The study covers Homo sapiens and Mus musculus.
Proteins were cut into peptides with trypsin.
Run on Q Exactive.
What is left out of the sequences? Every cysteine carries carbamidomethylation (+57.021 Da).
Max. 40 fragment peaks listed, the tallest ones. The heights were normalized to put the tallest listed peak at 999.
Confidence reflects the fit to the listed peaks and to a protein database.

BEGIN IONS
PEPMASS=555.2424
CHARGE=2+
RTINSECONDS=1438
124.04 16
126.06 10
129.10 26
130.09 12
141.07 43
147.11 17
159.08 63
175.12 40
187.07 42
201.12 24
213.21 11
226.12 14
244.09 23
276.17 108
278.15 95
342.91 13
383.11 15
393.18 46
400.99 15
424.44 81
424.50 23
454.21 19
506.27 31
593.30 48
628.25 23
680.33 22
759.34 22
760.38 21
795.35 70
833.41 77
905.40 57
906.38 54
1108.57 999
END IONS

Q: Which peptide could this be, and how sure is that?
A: GEQDSSLDMK [confident, 99%]

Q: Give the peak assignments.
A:
m/z 278.15: y2
m/z 795.35: y7
m/z 159.08: a2
m/z 905.40: y8-H2O
m/z 906.38: y8-NH3
m/z 593.30: y5
m/z 393.18: y3
m/z 187.07: b2
m/z 506.27: y4
m/z 129.10: y1-H2O
m/z 680.33: y6
m/z 147.11: y1
m/z 130.09: y1-NH3

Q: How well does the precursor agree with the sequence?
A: Error -0.4 ppm vs. calculated m/z 555.2426.

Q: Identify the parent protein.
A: Centrosomal protein of 85 kDa-like (CEP85L, Q5SZL2, Homo sapiens), residues 139 to 148.